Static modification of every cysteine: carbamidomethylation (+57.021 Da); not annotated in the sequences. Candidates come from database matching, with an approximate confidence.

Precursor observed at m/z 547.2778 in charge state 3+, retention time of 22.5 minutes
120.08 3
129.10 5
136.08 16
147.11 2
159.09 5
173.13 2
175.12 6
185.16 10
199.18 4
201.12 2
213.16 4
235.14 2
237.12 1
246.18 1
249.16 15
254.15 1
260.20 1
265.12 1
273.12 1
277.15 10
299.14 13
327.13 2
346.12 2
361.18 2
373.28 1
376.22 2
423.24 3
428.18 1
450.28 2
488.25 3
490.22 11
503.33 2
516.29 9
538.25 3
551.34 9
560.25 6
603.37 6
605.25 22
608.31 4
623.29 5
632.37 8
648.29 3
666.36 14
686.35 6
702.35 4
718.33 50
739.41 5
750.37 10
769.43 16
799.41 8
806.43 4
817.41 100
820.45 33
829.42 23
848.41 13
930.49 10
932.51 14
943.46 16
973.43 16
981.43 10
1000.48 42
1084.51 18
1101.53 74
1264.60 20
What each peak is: 120.08 [immonium F], 129.10 [y1-H2O], 136.08 [immonium Y], 147.11 [y1], 185.16 [a2], 213.16 [b2], 273.12 [internal TGN], 376.22 [b3], 428.18 [internal YYT], 450.28 [y3], 666.36 [y5], 829.42 [y6], 943.46 [y7], 1000.48 [y8], 1084.51 [y9-NH3], 1101.53 [y9], 1264.60 [y10]
Top candidate: LVYYTGNYDTFRK - 0.99
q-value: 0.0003 | Observed mass: 1638.812 Da | Order not fixed by the main ion series: L1-V2, D9-T10, F11-R12

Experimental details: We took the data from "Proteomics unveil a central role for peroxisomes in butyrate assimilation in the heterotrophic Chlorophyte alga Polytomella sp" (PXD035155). The sample originates from Polytomella sp. SAG 198.80. Recorded for this sample: strain: SAG 198.80; material: cells; medium: HBP medium with butyrate (1 gC/L); time: exponential growth phase. The digestion used trypsin. Instrument used: Q Exactive HF.